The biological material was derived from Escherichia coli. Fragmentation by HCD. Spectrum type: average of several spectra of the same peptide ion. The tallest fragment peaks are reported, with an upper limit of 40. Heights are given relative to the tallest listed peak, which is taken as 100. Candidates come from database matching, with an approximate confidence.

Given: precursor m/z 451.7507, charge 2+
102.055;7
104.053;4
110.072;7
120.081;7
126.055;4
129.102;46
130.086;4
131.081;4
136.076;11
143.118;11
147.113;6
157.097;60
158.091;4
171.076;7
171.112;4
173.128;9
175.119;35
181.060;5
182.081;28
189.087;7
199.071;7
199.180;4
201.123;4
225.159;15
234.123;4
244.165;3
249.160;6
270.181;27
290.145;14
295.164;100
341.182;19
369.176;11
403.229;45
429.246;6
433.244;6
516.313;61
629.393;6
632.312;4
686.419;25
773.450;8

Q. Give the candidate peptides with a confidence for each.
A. ESGLLLDR
Reliability: 99%

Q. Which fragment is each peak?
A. 516.313 -> y4, 403.229 -> y3, 175.119 -> y1, 686.419 -> y6, 290.145 -> y2, 369.176 -> b4-H2O, 773.450 -> y7, 102.055 -> a1, 199.071 -> b2-H2O, 189.087 -> a2, 629.393 -> y5, 158.091 -> y1-NH3

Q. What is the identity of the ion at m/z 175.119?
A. Peak m/z 175.119 -> y1: the last residue (R), charge 1+.

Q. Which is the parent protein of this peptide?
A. Arsenical resistance operon repressor (arsR, P37309), residues 56 to 63.